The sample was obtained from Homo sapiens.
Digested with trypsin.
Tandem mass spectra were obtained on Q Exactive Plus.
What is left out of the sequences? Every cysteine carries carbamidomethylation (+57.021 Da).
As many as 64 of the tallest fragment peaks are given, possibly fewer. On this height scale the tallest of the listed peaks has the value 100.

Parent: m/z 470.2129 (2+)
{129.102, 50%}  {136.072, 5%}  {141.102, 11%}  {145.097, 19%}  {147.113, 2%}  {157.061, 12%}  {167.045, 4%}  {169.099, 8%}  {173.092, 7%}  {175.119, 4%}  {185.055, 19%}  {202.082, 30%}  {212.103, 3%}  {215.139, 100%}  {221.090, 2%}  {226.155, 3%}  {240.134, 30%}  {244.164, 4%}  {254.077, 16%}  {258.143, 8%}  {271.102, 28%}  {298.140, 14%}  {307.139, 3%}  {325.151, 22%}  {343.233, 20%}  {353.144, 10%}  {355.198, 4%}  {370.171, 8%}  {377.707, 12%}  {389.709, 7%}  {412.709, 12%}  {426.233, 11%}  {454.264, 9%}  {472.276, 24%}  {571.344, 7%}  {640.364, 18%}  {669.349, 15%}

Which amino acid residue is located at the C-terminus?
Valine (V).

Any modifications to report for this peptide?
Yes, specifically phosphorylation on S3.

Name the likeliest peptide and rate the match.
* SNS[Phospho]VEKPV [0.99]

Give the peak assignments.
b2-NH3 = 185.055; b2 = 202.082; y2 = 215.139; internal-KP = 226.155; internal-EK-H2O = 240.134; internal-EK = 258.143; b3-H3PO4 = 271.102; y3 = 343.233; internal-EKP = 355.198; b4-H3PO4 = 370.171; y7-H3PO4^2 = 377.707; y4-H2O = 454.264; y4 = 472.276; y5 = 571.344; y6-H3PO4 = 640.364

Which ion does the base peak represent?
At m/z 215.139 the ion is y2, which denotes the last 2 residues (PV), charge 1+.

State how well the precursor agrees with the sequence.
Against the calculated m/z of 470.2128, the error is +0.2 ppm.

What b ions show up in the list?
b2.

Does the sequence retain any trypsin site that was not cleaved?
The peptide contains none.